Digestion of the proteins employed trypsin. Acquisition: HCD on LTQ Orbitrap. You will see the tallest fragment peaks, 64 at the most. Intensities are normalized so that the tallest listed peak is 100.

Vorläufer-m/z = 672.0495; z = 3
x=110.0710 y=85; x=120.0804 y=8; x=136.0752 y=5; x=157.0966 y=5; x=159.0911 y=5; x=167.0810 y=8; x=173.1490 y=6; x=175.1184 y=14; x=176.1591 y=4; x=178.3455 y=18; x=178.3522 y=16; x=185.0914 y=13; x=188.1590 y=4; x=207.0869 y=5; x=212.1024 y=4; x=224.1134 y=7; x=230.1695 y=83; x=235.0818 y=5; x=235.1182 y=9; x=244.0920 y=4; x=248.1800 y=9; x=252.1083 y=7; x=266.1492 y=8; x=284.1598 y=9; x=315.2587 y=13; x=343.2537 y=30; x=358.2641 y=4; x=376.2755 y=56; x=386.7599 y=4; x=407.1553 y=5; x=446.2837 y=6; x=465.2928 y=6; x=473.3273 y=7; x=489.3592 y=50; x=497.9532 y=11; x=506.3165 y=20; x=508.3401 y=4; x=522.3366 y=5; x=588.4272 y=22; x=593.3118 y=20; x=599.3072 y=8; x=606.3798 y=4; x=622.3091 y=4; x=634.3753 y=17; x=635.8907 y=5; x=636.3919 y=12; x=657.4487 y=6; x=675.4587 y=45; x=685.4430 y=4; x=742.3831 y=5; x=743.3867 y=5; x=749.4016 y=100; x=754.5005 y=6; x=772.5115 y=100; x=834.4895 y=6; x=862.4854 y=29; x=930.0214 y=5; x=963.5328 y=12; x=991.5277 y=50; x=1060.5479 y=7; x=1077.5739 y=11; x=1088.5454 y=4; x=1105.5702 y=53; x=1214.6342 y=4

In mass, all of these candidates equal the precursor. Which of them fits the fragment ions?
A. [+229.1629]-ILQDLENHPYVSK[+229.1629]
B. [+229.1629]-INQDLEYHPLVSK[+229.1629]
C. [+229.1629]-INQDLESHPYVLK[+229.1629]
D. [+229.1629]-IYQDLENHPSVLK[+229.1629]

D ([+229.1629]-IYQDLENHPSVLK[+229.1629]). The b and y ion matches total 2 for A, 6 for B, 4 for C and 13 for D.

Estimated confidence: 99%
Labelled peaks:
376.2755: y1
489.3592: y2
588.4272: y3
675.4587: y4
772.5115: y5
386.7599: y5++
343.2537: b1
506.3165: b2
634.3753: b3
749.4016: b4
862.4854: b5
991.5277: b6
1105.5702: b7
358.2641: y1-H2O
657.4487: y4-H2O
754.5005: y5-H2O
446.2837: y6-H2O++
1088.5454: b7-NH3
315.2587: a1
606.3798: a3
834.4895: a5
963.5328: a6
1077.5739: a7
157.0966: int PS-CO
167.0810: int PS-H2O
185.0914: int PS
224.1134: int NH-CO
235.1182: int HP
244.0920: int QD
252.1083: int NH
266.1492: int PSV-H2O
284.1598: int PSV
407.1553: int YQD
110.0710: imm H
136.0752: imm Y
230.1695: tag ion